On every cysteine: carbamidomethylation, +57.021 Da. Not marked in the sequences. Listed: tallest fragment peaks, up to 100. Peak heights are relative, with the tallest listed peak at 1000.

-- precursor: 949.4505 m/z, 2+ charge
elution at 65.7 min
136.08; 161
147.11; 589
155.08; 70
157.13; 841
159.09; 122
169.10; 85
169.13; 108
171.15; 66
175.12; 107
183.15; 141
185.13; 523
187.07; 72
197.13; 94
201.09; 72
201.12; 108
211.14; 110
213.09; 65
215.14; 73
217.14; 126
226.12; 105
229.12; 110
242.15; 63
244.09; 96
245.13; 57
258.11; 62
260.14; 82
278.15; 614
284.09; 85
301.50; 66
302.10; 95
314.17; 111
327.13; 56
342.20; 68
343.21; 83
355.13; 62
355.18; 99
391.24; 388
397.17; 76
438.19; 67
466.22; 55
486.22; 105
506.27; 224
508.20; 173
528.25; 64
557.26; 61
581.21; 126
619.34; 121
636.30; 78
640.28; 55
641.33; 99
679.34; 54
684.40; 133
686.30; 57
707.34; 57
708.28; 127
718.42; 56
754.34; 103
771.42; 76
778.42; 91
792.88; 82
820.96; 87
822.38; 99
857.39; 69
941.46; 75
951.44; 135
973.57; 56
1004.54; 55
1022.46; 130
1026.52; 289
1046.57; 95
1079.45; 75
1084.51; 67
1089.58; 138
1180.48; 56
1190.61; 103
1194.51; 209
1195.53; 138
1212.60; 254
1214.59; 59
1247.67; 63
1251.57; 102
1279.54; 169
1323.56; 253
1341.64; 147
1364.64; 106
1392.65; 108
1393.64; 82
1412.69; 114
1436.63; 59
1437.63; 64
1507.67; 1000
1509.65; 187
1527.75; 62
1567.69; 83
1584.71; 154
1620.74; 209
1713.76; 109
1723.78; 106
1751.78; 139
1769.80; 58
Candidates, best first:
1. ALEGDAEWGQTVLDLMK with a sodium ion in place of a proton (+21.982 Da); the site is not settled [0.90]
Source protein: Elongation factor Tu (tuf, A0ABY6ICY7)
Protein positions: 180-196
Taxon: Streptomyces peucetius
Peaks accounted for: 1507.67 -> b14 | 157.13 -> a2 | 278.15 -> y2 | 147.11 -> y1 | 185.13 -> b2 | 391.24 -> y3 | 506.27 -> y4 | 1620.74 -> b15 | 1279.54 -> b12 | 1584.71 -> y14 | 1341.64 -> y11 | 1751.78 -> b16 | 708.28 -> b7 | 217.14 -> internal LM-CO | 159.09 -> immonium W | 619.34 -> y5 | 1412.69 -> y12 | 314.17 -> b3 | 229.12 -> internal LD | 1713.76 -> y15 | 201.12 -> internal TV | 1392.65 -> b13 | 1364.64 -> a13 | 486.22 -> b5 | 1190.61 -> y10 | 1251.57 -> a12 | 244.09 -> internal GDA | 302.10 -> internal EGD | 284.09 -> internal EGD-H2O | 1567.69 -> y14-NH3 | 792.88 -> y14^2 | 260.14 -> y2-H2O | 1079.45 -> b10 | 187.07 -> internal EG | 857.39 -> y15^2 | 342.20 -> internal LDL | 557.26 -> b6 | 245.13 -> internal LM | 718.42 -> y6 | 1180.48 -> b11 | 1004.54 -> y9

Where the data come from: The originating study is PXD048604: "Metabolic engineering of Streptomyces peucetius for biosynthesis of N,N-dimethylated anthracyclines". The sample is from Streptomyces peucetius subsp. caesius. Protein digestion was performed with trypsin. MS2 spectra: HCD, acquired on Q Exactive HF.